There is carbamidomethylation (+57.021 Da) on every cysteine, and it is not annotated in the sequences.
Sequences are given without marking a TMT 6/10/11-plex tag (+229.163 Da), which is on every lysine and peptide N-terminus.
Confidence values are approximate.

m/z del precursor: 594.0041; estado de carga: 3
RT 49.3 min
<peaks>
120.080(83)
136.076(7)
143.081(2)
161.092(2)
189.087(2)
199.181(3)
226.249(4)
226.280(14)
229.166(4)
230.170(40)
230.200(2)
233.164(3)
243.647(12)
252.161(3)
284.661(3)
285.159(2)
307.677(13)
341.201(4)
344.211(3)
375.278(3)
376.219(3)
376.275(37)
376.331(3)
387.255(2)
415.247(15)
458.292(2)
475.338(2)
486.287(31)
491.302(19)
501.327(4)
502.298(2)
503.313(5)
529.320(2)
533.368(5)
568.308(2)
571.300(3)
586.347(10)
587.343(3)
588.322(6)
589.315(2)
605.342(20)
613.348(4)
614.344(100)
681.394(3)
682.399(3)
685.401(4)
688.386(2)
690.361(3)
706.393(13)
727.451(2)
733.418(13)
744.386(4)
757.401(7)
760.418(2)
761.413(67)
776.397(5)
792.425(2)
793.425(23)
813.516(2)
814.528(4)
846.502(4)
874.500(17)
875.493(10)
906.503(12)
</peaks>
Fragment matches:
mz,ion
120.080,F immonium
143.081,internal AA
161.092,internal ST-CO
189.087,internal ST
230.170,cleaved tag
344.211,b1
376.275,y1
387.255,a2
415.247,b2
458.292,a3
486.287,b3
491.302,y2
502.298,internal QFLL
586.347,a4
588.322,precursor-NH3^3
605.342,y3
614.344,b4
688.386,y4-H2O
706.393,y4
733.418,a5
744.386,b5-NH3
761.413,b5
776.397,y5-NH3
793.425,y5
846.502,a6
874.500,b6
906.503,y6
Proposed sequence: NAAQFLLSTNDK
Assignment confidence: 99%
Modifications: only the fixed ones; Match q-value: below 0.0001; Protein match: Serine/threonine-protein phosphatase 2A 55 kDa regulatory subunit B alpha isoform (PPP2R2A, P63151); Neutral mass: 1778.990 Da; Residues the ladder does not order: none

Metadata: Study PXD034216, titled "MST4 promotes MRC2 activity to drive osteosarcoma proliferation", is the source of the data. The sample originates from Homo sapiens. Sample conditions: strain: SaOS-2; material: osteosarcoma cells; tmt mix: MST4 overexpression and empty vector control, three replicates each. Protease: trypsin. Instrument: Orbitrap Fusion, HCD.